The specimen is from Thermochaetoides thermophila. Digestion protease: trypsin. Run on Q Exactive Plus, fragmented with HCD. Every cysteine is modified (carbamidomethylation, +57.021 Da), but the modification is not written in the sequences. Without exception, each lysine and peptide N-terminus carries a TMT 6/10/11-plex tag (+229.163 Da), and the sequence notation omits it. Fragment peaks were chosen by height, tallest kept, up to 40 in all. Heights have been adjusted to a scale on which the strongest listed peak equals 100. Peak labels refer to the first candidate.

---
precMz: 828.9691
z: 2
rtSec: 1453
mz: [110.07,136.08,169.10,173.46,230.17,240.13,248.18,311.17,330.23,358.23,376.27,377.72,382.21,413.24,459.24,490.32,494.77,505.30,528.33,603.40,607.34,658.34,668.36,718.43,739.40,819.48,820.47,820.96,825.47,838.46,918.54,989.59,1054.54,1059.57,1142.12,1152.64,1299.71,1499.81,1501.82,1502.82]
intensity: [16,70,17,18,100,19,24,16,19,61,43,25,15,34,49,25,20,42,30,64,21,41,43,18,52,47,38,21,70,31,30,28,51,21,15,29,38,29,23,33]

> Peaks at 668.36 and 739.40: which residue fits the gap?
That is a gap of 71.04, so it matches alanine (A) (residue mass 71.04).

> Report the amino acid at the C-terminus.
Lysine, K.

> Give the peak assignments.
[(136.08, "imm Y"), (230.17, "whole tag"), (330.23, "a_1"), (358.23, "b_1"), (376.27, "y_1"), (490.32, "y_2"), (505.30, "b_2"), (603.40, "y_3"), (668.36, "b_3"), (718.43, "y_4"), (739.40, "b_4"), (819.48, "y_5"), (838.46, "b_5"), (918.54, "y_6"), (989.59, "y_7"), (1054.54, "b_7"), (1152.64, "y_8"), (1299.71, "y_9")]

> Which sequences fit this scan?
  QFYAVTDLNK	confident

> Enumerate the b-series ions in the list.
b1, b2, b3, b4, b5 and b7.

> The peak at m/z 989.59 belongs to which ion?
That's y_7 at m/z 989.59, in other words the last 7 residues (AVTDLNK), charge 1+.

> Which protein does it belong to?
Nucleoporin POM33 (POM33, G0S6T0, Chaetomium thermophilum), residues 266 to 275.

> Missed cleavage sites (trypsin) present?
The peptide contains none.